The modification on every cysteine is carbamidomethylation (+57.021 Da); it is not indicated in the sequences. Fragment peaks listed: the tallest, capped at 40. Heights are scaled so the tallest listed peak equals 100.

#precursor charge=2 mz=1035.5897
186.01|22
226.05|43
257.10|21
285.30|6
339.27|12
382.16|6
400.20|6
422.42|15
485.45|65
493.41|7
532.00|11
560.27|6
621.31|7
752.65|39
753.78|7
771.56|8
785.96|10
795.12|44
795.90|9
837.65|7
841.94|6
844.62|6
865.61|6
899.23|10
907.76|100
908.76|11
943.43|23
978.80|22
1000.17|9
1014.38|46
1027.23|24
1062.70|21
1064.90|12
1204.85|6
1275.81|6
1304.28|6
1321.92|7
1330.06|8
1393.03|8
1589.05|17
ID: [Carbamyl]-AAAPQPVAQEALQPAVPIKK
Reliability: 35%
Ions assigned:
186.01|22 "b2"
226.05|43 "?"
257.10|21 "b3"
285.30|6 "?"
339.27|12 "?"
382.16|6 "?"
400.20|6 "?"
422.42|15 "?"
485.45|65 "y4"
493.41|7 "?"
532.00|11 "?"
560.27|6 "?"
621.31|7 "?"
752.65|39 "y7"
753.78|7 "y7 isotope"
771.56|8 "?"
785.96|10 "?"
795.12|44 "y15++"
795.90|9 "?"
837.65|7 "?"
841.94|6 "?"
844.62|6 "?"
865.61|6 "?"
899.23|10 "?"
907.76|100 "y17++"
908.76|11 "?"
943.43|23 "y18++"
978.80|22 "y19++"
1000.17|9 "?"
1014.38|46 "?"
1027.23|24 "?"
1062.70|21 "?"
1064.90|12 "y10"
1204.85|6 "?"
1275.81|6 "?"
1304.28|6 "?"
1321.92|7 "y12"
1330.06|8 "?"
1393.03|8 "y13"
1589.05|17 "y15"

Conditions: Sampled organism(s): Methylorubrum extorquens PA1. Sample conditions: strain: PA1; material: bacterial cells. Protein digestion was performed with trypsin. MS instrument: Orbitrap Fusion | fragmentation: HCD. Fragments were measured at unit resolution, so match them within 0.5 m/z.